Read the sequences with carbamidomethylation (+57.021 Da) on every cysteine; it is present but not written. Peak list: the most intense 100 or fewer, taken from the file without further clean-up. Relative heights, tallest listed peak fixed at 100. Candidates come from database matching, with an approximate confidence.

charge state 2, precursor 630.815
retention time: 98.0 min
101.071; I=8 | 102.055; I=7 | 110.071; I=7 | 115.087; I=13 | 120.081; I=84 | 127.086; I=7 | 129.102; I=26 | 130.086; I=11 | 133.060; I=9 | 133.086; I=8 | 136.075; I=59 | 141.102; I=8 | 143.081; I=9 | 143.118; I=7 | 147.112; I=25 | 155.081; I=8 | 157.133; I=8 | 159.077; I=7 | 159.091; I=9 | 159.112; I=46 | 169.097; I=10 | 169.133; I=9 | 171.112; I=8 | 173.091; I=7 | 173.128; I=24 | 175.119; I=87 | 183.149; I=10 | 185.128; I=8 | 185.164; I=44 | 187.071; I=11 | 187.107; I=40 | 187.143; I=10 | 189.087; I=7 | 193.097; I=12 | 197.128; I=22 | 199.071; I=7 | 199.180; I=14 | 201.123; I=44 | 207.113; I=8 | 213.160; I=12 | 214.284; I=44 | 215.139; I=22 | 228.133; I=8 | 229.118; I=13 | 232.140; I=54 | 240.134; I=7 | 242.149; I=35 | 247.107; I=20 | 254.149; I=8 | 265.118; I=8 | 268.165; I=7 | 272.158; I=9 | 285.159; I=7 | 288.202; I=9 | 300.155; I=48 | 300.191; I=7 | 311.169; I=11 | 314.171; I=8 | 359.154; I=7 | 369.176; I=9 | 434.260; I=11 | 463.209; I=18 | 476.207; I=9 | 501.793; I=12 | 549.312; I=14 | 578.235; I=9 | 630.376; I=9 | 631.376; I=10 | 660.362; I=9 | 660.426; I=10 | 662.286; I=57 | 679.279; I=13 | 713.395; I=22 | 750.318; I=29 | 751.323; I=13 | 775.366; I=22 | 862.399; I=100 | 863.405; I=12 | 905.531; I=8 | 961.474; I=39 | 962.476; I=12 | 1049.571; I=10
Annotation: 102.055: imm E; 159.077: a2; 159.091: imm W; 175.119: y1; 187.071: b2; 232.140: y2; 272.158: a3; 300.155: b3; 300.191: IVS internal; 476.207: y4; 662.286: y5; 775.366: y6; 862.399: y7; 863.405: y7 13C; 961.474: y8; 962.476: y8 13C
Proposed sequence: ADIVSLWEDGR, confident, 99%
PTMs: none
Monoisotopic mass: 1259.6146 Da
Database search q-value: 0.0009
Precursor neutral mass: 1259.615 Da

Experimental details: Digestion protease: trypsin. Which instrument? Q Exactive HF.